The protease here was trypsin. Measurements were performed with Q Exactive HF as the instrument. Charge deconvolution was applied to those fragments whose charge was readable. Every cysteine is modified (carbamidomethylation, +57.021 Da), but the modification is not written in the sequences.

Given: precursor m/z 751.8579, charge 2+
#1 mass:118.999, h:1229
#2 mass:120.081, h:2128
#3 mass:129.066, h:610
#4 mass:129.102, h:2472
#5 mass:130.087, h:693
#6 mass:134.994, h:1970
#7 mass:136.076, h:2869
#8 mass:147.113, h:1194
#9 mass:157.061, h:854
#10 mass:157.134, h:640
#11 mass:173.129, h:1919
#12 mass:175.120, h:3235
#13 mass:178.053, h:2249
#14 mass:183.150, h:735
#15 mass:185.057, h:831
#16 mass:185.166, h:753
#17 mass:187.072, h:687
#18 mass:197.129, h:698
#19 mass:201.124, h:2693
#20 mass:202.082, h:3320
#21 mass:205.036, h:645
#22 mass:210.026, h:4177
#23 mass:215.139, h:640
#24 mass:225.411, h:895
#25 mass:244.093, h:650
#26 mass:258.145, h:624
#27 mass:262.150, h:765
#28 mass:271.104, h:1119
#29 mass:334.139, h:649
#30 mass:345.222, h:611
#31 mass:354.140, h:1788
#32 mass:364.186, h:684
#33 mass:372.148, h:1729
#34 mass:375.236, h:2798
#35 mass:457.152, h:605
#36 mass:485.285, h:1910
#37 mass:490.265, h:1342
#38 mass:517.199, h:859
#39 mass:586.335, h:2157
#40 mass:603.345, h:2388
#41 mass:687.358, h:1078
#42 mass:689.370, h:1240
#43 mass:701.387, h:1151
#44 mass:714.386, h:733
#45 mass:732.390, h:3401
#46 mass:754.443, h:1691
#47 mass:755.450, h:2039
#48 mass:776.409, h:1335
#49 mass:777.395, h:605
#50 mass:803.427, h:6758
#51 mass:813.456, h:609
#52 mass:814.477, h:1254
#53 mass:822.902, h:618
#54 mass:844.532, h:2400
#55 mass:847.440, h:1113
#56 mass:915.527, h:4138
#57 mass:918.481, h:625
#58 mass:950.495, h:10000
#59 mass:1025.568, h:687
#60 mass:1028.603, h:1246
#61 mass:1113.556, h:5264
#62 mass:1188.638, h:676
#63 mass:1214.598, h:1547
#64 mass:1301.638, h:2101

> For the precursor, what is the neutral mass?
That works out to 1501.701 Da: (m/z − 1.00728) × 2.

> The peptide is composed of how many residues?
Length: 13 residues.

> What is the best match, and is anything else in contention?
SNSTYFAELDISR
Confidence: high

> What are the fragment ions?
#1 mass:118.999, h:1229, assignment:n/a
#2 mass:120.081, h:2128, assignment:Imm-F
#3 mass:129.066, h:610, assignment:n/a
#4 mass:129.102, h:2472, assignment:n/a
#5 mass:130.087, h:693, assignment:n/a
#6 mass:134.994, h:1970, assignment:n/a
#7 mass:136.076, h:2869, assignment:Imm-Y
#8 mass:147.113, h:1194, assignment:n/a
#9 mass:157.061, h:854, assignment:n/a
#10 mass:157.134, h:640, assignment:n/a
#11 mass:173.129, h:1919, assignment:IS-CO internal
#12 mass:175.120, h:3235, assignment:y1
#13 mass:178.053, h:2249, assignment:n/a
#14 mass:183.150, h:735, assignment:n/a
#15 mass:185.057, h:831, assignment:b2-NH3
#16 mass:185.166, h:753, assignment:n/a
#17 mass:187.072, h:687, assignment:n/a
#18 mass:197.129, h:698, assignment:n/a
#19 mass:201.124, h:2693, assignment:IS internal
#20 mass:202.082, h:3320, assignment:b2
#21 mass:205.036, h:645, assignment:n/a
#22 mass:210.026, h:4177, assignment:n/a
#23 mass:215.139, h:640, assignment:n/a
#24 mass:225.411, h:895, assignment:n/a
#25 mass:244.093, h:650, assignment:n/a
#26 mass:258.145, h:624, assignment:n/a
#27 mass:262.150, h:765, assignment:y2
#28 mass:271.104, h:1119, assignment:b3-H2O
#29 mass:334.139, h:649, assignment:n/a
#30 mass:345.222, h:611, assignment:n/a
#31 mass:354.140, h:1788, assignment:n/a
#32 mass:364.186, h:684, assignment:n/a
#33 mass:372.148, h:1729, assignment:b4-H2O
#34 mass:375.236, h:2798, assignment:y3
#35 mass:457.152, h:605, assignment:n/a
#36 mass:485.285, h:1910, assignment:n/a
#37 mass:490.265, h:1342, assignment:y4
#38 mass:517.199, h:859, assignment:n/a
#39 mass:586.335, h:2157, assignment:n/a
#40 mass:603.345, h:2388, assignment:y5
#41 mass:687.358, h:1078, assignment:n/a
#42 mass:689.370, h:1240, assignment:n/a
#43 mass:701.387, h:1151, assignment:n/a
#44 mass:714.386, h:733, assignment:y6-H2O
#45 mass:732.390, h:3401, assignment:y6
#46 mass:754.443, h:1691, assignment:n/a
#47 mass:755.450, h:2039, assignment:n/a
#48 mass:776.409, h:1335, assignment:n/a
#49 mass:777.395, h:605, assignment:n/a
#50 mass:803.427, h:6758, assignment:y7
#51 mass:813.456, h:609, assignment:n/a
#52 mass:814.477, h:1254, assignment:n/a
#53 mass:822.902, h:618, assignment:n/a
#54 mass:844.532, h:2400, assignment:n/a
#55 mass:847.440, h:1113, assignment:n/a
#56 mass:915.527, h:4138, assignment:n/a
#57 mass:918.481, h:625, assignment:n/a
#58 mass:950.495, h:10000, assignment:y8
#59 mass:1025.568, h:687, assignment:n/a
#60 mass:1028.603, h:1246, assignment:n/a
#61 mass:1113.556, h:5264, assignment:y9
#62 mass:1188.638, h:676, assignment:n/a
#63 mass:1214.598, h:1547, assignment:y10
#64 mass:1301.638, h:2101, assignment:y11

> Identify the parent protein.
Probable thioesterase YBR096W (YBR096W, P38256, Saccharomyces cerevisiae), residues 83 to 95.